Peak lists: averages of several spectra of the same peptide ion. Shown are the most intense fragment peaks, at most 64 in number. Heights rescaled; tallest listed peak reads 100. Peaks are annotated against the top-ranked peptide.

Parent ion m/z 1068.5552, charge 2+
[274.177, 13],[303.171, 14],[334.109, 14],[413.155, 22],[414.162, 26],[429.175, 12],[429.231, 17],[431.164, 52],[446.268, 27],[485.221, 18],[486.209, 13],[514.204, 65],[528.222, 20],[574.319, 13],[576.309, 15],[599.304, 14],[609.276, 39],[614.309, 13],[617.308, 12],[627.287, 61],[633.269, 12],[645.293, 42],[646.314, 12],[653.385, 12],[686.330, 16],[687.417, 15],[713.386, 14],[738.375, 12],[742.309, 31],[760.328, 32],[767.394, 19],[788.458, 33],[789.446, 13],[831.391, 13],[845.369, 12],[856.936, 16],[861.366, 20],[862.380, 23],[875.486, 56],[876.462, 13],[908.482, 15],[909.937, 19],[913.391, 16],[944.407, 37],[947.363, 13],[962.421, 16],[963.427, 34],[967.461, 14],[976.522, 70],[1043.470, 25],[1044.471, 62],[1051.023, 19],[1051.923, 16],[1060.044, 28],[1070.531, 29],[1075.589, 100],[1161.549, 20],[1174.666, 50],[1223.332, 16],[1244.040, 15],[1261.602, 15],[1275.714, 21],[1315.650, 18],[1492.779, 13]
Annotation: y2 = 274.177; b4-H2O = 413.155; y4-NH3 = 429.231; b4 = 431.164; y4 = 446.268; b5-H2O = 514.204; y5 = 574.319; a6 = 617.308; b6-H2O = 627.287; b6 = 645.293; y6 = 687.417; b7-H2O = 742.309; b7 = 760.328; y7 = 788.458; b8 = 861.366; b8 13C = 862.380; y8 = 875.486; b9-H2O = 944.407; b9 = 962.421; y9 = 976.522; b10-H2O = 1043.470; p-NH3(2+) = 1060.044; y10 = 1075.589; y11 = 1174.666; b12 = 1261.602; y12 = 1275.714
Shortlist:
  DDTVTLDTTVVTSTIQATVR: 0.99
Modified residues: none
Elemental formula: C89H154N24O36
Theoretical neutral mass: 2135.0958 Da
Order not fixed by the main ion series: D1-V4, T5-L6, A17-T18, V19-R20

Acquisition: Sample origin: Zea mays. Fragmentation = CID.